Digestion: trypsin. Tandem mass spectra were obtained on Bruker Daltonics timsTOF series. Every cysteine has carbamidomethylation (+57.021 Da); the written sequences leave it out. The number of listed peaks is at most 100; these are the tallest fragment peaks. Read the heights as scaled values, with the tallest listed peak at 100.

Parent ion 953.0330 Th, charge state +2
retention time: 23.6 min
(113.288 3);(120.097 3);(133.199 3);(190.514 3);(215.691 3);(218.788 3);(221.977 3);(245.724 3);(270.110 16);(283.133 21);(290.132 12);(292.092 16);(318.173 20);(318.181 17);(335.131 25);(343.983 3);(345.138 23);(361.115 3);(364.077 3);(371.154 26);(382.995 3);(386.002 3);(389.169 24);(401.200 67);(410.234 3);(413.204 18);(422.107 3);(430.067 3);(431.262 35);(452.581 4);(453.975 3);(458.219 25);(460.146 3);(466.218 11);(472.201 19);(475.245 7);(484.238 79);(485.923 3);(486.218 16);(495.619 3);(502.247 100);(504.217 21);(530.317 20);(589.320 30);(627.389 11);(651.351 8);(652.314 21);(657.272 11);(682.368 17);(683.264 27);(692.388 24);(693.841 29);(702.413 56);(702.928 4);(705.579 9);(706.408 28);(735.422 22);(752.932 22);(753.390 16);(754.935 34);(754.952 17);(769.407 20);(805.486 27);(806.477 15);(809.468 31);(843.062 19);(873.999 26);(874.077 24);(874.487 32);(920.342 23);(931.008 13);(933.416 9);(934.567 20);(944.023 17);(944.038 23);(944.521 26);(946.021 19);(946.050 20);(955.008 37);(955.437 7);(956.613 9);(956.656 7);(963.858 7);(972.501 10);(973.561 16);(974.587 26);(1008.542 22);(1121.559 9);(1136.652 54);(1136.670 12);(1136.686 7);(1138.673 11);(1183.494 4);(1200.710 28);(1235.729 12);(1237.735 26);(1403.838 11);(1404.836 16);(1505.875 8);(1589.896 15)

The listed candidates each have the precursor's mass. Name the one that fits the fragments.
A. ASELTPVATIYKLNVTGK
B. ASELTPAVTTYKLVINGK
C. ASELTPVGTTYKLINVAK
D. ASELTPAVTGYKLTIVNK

Choose B, ASELTPAVTTYKLVINGK.

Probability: 0.99
Peaks accounted for: [(270.110, "b3-H2O+"), (318.173, "y3+"), (401.200, "b4+"), (431.262, "y4+"), (484.238, "b5-H2O+"), (502.247, "b5+"), (530.317, "y5+"), (702.413, "y13++"), (752.932, "y14++"), (769.407, "b8+"), (809.468, "y15++"), (873.999, "y16++"), (934.567, "y8+"), (944.038, "precursor-H2O++"), (944.521, "precursor-NH3++"), (1136.670, "y10+"), (1235.729, "y11+"), (1403.838, "y13+"), (1404.836, "y13+ isotope")]